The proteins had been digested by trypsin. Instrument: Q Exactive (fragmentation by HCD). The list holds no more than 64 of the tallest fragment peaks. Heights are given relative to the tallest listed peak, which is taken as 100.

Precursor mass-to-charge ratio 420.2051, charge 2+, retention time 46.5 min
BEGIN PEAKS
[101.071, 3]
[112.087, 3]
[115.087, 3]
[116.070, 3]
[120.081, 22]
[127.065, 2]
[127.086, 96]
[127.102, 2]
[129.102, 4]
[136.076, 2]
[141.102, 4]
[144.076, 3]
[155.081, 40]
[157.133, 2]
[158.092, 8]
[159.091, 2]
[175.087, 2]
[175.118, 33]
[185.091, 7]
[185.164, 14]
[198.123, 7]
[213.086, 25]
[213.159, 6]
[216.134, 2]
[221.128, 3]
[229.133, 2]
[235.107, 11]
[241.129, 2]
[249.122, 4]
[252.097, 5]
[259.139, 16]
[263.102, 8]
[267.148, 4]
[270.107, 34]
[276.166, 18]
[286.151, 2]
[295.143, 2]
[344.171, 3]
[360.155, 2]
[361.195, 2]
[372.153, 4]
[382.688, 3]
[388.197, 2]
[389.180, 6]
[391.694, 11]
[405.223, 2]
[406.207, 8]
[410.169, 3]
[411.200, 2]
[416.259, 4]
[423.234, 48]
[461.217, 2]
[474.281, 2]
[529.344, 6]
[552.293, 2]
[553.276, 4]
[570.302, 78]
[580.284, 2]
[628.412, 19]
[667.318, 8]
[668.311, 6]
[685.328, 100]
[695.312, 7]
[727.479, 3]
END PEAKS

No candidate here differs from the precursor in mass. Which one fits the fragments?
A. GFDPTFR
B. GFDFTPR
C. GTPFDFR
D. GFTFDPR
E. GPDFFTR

E: GPDFFTR.

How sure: 99%
Peaks accounted for: 685.328 is y5, 127.086 is a2, 570.302 is y4, 423.234 is y3, 155.081 is b2, 270.107 is b3, 175.118 is y1, 213.086 is int. PD, 120.081 is imm F, 276.166 is y2, 259.139 is y2-NH3, 391.694 is y6(2+), 235.107 is int. DF-CO, 667.318 is y5-H2O, 158.092 is y1-NH3, 406.207 is y3-NH3, 263.102 is int. DF, 185.091 is int. PD-CO, 252.097 is b3-H2O, 249.122 is int. FT, 267.148 is int. FF-CO, 553.276 is y4-NH3, 382.688 is y6-H2O(2+), 112.087 is imm R-NH3, 221.128 is int. FT-CO, 410.169 is int. DFF, 295.143 is int. FF, 360.155 is int. PDF, 411.200 is prec-H2O(2+), 552.293 is y4-H2O, 405.223 is y3-H2O